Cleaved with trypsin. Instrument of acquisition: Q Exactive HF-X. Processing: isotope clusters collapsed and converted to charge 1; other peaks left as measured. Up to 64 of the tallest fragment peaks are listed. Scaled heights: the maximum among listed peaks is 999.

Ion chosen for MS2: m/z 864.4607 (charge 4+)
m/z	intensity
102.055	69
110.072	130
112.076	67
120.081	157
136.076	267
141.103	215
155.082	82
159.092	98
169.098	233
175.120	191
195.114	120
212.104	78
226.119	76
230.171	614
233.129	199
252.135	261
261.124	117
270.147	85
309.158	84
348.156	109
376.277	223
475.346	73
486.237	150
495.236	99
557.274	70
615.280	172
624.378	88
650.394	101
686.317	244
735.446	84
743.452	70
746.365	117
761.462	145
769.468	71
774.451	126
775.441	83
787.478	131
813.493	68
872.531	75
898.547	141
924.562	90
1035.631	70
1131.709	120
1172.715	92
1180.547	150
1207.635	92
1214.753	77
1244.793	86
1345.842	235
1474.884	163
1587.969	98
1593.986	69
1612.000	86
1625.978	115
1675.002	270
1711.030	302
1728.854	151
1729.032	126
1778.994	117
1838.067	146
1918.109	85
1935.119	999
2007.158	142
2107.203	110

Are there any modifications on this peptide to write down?
Yes - a TMT 6/10/11-plex tag on K23.

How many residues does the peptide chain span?
Length: 31 residues.

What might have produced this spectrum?
APPYQEPPWGGPATAPYSLETLK(tmt)GGTILGTR
Probability correct: 99%

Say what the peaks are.
1935.12 [y16]; 230.17 [tag ion]; 1675.00 [y14]; 136.08 [imm(Y)]; 252.14 [int(PAT-H2O)]; 686.32 [b6]; 1345.84 [y11]; 169.10 [b2]; 141.10 [a2]; 233.13 [int(PY-CO)]; 175.12 [y1]; 615.28 [int(PPYQE)]; 1474.88 [y12]; 1180.55 [b11]; 486.24 [int(PPYQ)]; 1838.07 [y15]; 774.45 [y8]; 1131.71 [y9]; 195.11 [int(PP)]; 261.12 [int(PY)]; 2107.20 [y18]; 348.16 [int(PYS)]; 495.24 [int(PPWGG)]; 1587.97 [y13]; 159.09 [imm(W)]; 1244.79 [y10]; 270.15 [int(PAT)]; 1918.11 [y16-NH3]; 155.08 [int(GP)]; 212.10 [int(GGP)]; 226.12 [int(GPA)]; 557.27 [b5]; 102.06 [imm(E)]

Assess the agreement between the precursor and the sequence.
Referenced to the computed m/z of 864.4607, the error is 0.0 ppm.

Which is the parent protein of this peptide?
Kanadaptin (SLC4A1AP, Q9BWU0), residues 97 to 127.

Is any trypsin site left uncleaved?
1 found, after K23.